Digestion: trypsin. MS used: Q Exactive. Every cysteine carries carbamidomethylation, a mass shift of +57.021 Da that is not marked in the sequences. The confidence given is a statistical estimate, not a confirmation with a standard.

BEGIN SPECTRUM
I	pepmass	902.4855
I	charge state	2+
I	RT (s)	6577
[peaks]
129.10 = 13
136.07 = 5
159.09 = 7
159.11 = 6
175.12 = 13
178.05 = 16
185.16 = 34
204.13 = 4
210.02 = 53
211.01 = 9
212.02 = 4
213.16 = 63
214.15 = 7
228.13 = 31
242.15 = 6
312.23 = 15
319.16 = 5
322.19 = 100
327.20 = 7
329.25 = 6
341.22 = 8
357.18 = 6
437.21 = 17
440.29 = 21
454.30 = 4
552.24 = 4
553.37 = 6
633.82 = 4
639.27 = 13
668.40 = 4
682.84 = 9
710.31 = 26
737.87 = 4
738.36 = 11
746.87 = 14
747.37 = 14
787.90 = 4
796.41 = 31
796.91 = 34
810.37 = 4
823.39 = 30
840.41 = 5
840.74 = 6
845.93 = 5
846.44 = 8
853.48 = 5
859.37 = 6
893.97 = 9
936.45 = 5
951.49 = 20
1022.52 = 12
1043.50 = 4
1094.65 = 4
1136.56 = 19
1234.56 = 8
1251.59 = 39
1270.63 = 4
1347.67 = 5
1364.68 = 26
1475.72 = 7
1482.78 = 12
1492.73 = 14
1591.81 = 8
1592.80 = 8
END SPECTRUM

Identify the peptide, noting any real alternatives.
LVVQIDNAKLASDDFR - 99%

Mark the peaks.
y1 = 175.12; a2 = 185.16; b2 = 213.16; internal-QI-CO = 214.15; internal-VQ = 228.13; internal-QI = 242.15; b3 = 312.23; y2 = 322.19; internal-VVQ = 327.20; internal-VQI = 341.22; internal-QID = 357.18; y3 = 437.21; b4 = 440.29; y4 = 552.24; b5 = 553.37; y5 = 639.27; b6 = 668.40; y12 2+ = 682.84; y6 = 710.31; y13-H2O 2+ = 737.87; y13-NH3 2+ = 738.36; y13 2+ = 746.87; y13 2+ M+1 = 747.37; y14-NH3 2+ = 787.90; y14 2+ = 796.41; y14 2+ M+1 = 796.91; y7 = 823.39; y15 2+ = 845.93; y15 2+ M+1 = 846.44; b8 = 853.48; precursor-NH3 2+ = 893.97; y8 = 951.49; y9 = 1022.52; b10 = 1094.65; y10 = 1136.56; y11-NH3 = 1234.56; y11 = 1251.59; y12 = 1364.68; y13-NH3 = 1475.72; b14 = 1482.78; y13 = 1492.73; y14 = 1591.81; y14 M+1 = 1592.80

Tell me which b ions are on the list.
b2, b3, b4, b5, b6, b8, b10 and b14.